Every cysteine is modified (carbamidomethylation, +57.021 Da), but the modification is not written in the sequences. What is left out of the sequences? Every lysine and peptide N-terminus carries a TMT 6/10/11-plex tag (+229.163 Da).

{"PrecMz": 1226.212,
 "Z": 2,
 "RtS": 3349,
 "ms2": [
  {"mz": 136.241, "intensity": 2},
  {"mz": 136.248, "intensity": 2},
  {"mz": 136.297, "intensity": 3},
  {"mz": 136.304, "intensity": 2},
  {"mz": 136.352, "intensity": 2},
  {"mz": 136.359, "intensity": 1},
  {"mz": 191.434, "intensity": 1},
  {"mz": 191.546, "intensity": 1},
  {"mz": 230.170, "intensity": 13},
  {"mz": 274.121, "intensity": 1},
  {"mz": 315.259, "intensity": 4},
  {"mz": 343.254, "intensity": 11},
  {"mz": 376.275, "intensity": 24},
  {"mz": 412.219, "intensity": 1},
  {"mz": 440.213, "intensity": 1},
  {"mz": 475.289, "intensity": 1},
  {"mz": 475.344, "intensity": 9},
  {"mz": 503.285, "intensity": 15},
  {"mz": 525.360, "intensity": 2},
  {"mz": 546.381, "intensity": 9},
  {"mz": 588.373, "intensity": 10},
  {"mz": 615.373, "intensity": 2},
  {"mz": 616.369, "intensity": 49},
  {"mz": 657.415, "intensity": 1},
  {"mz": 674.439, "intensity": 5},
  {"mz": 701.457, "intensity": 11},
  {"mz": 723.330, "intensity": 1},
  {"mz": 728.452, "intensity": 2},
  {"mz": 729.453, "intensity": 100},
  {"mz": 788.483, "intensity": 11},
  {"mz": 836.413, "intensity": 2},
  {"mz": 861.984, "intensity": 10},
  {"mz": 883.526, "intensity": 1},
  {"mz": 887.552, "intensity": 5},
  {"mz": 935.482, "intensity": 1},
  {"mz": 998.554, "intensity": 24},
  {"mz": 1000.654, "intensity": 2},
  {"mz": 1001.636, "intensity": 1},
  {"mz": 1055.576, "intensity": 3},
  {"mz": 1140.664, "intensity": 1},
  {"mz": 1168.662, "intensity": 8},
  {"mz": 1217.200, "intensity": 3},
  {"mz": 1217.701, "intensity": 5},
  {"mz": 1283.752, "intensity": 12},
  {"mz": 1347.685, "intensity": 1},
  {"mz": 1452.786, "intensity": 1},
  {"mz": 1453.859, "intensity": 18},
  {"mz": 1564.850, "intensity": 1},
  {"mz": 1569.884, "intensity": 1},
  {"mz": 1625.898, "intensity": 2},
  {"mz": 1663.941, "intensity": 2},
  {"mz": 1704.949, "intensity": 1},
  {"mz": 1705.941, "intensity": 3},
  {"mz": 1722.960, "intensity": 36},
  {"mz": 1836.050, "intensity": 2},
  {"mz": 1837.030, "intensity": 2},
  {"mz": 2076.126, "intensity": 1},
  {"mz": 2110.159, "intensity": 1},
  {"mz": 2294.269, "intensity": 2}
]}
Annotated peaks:
b4+: 729.453
b3+: 616.369
y15+: 1722.960
b7+: 998.554
y1+: 376.275
y12+: 1453.859
b2+: 503.285
intact tag: 230.170
y10+: 1283.752
a4+: 701.457
b1+: 343.254
y5+: 788.483
y15++: 861.984
a3+: 588.373
y2+: 475.344
y3+: 546.381
b9+: 1168.662
y6+: 887.552
precursor-NH3++: 1217.701
y4+: 674.439
a1+: 315.259
y15-NH3+: 1705.941
b8+: 1055.576
precursor-H2O++: 1217.200
b14+: 1663.941
y16+: 1836.050
y14+: 1625.898
internal CL: 274.121
b6+: 883.526
y15-H2O+: 1704.949
internal PGDGI: 440.213
b13+: 1564.850
a2+: 475.289
b18+: 2076.126
a9+: 1140.664
y4-NH3+: 657.415
Suggested sequence: LCLIPGDGIGPEIVNQAVK
Conf.: very strong, 99%
Could also be: none in contention
Chemical formula: C104[13C]8H189N25[15N]2O31S | Monoisotopic mass: 2450.3973 Da | Share of listed intensity explained: 92% | Bonds covered: 15 of 18 | Protein: 3-isopropylmalate dehydrogenase (leuB, A0A6P1ZGP7) | Location: 5-23 | Organism: Oceanidesulfovibrio marinus | Order taken from the database: G10-I13

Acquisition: Taxon: Oceanidesulfovibrio marinus. Sample details: run type: fraction series; strain: CS1; material: cells. Digestion protease: trypsin. Fragmentation by HCD; spectra measured on Q Exactive Plus.